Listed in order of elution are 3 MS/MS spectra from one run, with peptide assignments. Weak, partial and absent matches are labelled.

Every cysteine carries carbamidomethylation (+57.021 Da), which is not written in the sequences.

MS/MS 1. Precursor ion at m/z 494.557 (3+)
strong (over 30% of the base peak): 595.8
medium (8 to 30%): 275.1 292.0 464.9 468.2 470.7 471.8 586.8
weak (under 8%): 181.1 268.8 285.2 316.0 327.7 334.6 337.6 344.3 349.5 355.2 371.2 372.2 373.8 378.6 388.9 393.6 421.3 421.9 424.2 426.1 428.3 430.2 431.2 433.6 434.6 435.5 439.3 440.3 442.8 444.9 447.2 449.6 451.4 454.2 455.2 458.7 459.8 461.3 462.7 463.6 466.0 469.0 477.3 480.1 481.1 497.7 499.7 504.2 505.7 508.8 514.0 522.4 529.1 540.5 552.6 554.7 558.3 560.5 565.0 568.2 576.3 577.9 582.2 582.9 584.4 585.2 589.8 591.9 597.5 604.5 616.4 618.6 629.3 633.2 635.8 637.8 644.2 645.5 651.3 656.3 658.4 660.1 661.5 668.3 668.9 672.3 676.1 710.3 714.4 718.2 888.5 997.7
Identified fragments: none made
Proposed sequence: unknown
Neutral mass: 1480.649 Da

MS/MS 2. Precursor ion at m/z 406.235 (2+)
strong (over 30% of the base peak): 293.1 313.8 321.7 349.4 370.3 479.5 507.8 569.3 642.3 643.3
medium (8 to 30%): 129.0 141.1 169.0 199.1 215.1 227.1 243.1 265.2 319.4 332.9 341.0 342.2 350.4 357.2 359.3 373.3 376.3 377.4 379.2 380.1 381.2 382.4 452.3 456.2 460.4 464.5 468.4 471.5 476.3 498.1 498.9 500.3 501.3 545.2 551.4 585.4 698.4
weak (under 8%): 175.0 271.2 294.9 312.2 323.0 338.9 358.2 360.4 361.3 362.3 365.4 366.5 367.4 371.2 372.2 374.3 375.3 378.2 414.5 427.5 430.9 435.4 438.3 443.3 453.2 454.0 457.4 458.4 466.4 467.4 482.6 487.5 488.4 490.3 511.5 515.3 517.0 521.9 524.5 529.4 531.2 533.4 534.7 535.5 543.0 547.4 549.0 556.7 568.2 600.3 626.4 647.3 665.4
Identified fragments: none made
Proposed sequence: unknown
Neutral mass: 810.455 Da

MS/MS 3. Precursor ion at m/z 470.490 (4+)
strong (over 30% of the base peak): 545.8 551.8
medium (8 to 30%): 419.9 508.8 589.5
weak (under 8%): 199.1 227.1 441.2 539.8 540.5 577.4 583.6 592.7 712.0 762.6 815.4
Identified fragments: 199.1 -> a_2; 227.1 -> b_2; 419.9 -> y_7^2+; 508.8 -> y_13^3+; 545.8 -> y_14-H2O^3+; 551.8 -> y_14^3+; 589.5 -> y_15^3+
Proposed sequence: LLETTDRPDGHQNNLR [0.90]
Mods: none; Elemental formula: C77H127N27O28; Calculated monoisotopic mass: 1877.9344 Da; Neutral mass: 1877.931 Da

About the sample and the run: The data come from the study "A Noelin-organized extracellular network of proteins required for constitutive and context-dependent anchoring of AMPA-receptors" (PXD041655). Organisms in this study: Mus musculus and Rattus norvegicus. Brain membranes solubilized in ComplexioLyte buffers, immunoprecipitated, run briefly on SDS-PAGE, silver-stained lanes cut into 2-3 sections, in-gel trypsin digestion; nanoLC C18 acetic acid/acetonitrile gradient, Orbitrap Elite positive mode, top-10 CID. Conditions of this sample: method: Orbitrap Elite, nanoLC-MS/MS, CID top-10, positive; genotype: Noelin-1/2/3 triple knockout; treatment: affinity purification with anti-GluA1-4 antibody mix. Digestion: trypsin. The method of fragmentation was CID. Fragments were measured at unit resolution, so match them within 0.5 m/z.